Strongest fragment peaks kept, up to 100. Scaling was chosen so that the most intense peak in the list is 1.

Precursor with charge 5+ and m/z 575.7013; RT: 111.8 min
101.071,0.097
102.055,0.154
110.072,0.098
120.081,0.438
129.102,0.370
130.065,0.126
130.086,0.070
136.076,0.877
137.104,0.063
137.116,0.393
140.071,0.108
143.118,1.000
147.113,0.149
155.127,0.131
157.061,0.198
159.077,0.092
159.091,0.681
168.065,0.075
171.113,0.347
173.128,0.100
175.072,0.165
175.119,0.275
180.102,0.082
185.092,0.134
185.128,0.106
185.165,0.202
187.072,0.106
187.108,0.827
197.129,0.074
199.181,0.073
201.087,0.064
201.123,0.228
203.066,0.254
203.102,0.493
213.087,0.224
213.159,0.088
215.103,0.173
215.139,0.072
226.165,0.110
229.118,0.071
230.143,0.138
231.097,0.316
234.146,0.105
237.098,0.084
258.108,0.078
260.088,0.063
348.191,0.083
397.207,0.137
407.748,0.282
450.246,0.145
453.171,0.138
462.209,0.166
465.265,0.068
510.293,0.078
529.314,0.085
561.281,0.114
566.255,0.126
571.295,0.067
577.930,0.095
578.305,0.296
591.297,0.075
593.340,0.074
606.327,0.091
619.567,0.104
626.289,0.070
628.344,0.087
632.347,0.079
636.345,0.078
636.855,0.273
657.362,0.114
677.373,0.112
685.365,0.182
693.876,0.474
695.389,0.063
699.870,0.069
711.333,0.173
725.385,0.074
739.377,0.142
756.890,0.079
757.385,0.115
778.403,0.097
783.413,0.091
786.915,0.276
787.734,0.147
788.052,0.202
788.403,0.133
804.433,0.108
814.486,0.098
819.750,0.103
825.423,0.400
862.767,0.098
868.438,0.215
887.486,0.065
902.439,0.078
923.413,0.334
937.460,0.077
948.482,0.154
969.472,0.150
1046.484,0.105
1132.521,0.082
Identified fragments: 175.119 = y1 | 230.143 = y3++ | 814.486 = y6 | 407.748 = y6++ | 465.265 = y7++ | 529.314 = y8++ | 593.340 = y9++ | 636.855 = y10++ | 693.876 = y11++ | 786.915 = y12++ | 787.734 = y19+++ | 825.423 = y20+++ | 171.113 = b2 | 571.295 = y4-NH3 | 628.344 = y10-NH3++ | 685.365 = y11-NH3++ | 778.403 = y12-NH3++ | 561.281 = b11-H2O++ | 143.118 = a2 | 101.071 = imm. Q | 102.055 = imm. E | 136.076 = imm. Y | 159.091 = imm. W
Potential peptides: {"AVTELGRPDAEYWNSQKDLLEQRR": "99%"}
Modified residues: none | Calculated mass: 2873.4420 Da | Bond coverage: 12 of 23 | Measured neutral mass: 2873.470 Da

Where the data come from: The sample analysed here came from Homo sapiens. Conditions of this sample: material: breast tumour tissue (FFPE) spiked with super-SILAC mix. Fragmentation used: HCD.